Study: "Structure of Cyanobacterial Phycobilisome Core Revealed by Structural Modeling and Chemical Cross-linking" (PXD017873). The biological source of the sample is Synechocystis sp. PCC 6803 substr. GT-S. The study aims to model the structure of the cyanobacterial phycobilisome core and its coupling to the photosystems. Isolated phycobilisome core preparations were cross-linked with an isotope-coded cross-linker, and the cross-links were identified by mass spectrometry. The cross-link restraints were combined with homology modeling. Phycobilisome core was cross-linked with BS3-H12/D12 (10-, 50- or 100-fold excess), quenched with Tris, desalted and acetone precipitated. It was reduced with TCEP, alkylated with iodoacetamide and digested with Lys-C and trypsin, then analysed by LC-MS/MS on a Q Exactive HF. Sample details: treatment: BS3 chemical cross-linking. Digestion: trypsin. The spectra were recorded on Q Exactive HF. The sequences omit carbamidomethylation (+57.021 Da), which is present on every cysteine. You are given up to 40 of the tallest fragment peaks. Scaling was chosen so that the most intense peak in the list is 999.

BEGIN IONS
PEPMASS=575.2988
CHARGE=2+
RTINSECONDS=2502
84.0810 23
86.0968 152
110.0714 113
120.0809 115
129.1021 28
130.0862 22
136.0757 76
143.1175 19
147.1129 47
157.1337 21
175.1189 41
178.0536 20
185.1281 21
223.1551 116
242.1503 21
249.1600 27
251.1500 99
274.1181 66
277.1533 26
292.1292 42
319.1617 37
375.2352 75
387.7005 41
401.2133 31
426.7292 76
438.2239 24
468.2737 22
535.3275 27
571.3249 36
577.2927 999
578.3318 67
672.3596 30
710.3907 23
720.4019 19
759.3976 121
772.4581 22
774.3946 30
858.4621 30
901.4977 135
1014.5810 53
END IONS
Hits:
#1 GSFVSTGLPER, probability 99%
Mods: none
Chemical formula: C50H80N14O17
Calculated mass: 1148.5826 Da
Bonds covered: 6 of 10
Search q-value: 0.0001
From protein: Slr2018 protein (slr2018, P73238)
Residues: 739-749
Protein's organism: Synechocystis sp.
Peak assignments: 86.0968 -> imm(L/I), 759.3976 -> y7, 120.0809 -> imm(F), 274.1181 -> b3-H2O, 292.1292 -> b3, 175.1189 -> y1, 571.3249 -> y5, 401.2133 -> y3, 858.4621 -> y8, 672.3596 -> y6, 277.1533 -> y5-H2O++